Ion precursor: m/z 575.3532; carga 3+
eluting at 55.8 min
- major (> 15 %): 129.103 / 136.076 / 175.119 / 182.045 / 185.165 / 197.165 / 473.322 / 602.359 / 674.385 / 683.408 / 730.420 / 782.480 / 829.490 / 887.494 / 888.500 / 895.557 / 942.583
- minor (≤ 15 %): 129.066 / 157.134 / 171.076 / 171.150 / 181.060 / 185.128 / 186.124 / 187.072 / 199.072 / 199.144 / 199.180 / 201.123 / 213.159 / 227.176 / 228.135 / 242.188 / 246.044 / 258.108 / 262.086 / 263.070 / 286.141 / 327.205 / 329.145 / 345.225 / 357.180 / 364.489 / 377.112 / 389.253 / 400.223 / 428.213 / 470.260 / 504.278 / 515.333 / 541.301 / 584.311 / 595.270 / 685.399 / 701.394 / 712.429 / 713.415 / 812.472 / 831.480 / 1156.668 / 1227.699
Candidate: KLLAAADVIVQEGLRK
Match confidence: 99%
Could also be: n/a
Molecular formula: C77H138N22O22; Theoretical neutral mass: 1723.0356 Da; Error: +1.3 ppm; Matched intensity: 50%; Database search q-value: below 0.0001; Residues the ladder does not order: K1-L2, G13-K16
Assignments: 473.322: y4 | 602.359: y5 | 730.420: y6 | 829.490: y7 | 942.583: y8 | 1156.668: y10 | 1227.699: y11 | 685.399: y13²⁺ | 242.188: b2 | 683.408: b7 | 782.480: b8 | 895.557: b9 | 129.103: y1-H2O | 812.472: y7-NH3 | 258.108: int(AAD) | 286.141: int(ADV) | 327.205: int(LAAA) | 329.145: int(AAAD) | 428.213: int(QEGL) | 470.260: int(IVQE)

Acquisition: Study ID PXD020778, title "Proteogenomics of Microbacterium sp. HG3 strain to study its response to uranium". Species sampled: Microbacterium sp. The sample: strain: HG3. Protein digestion was performed with trypsin. Mass spectrometer: Q Exactive HF.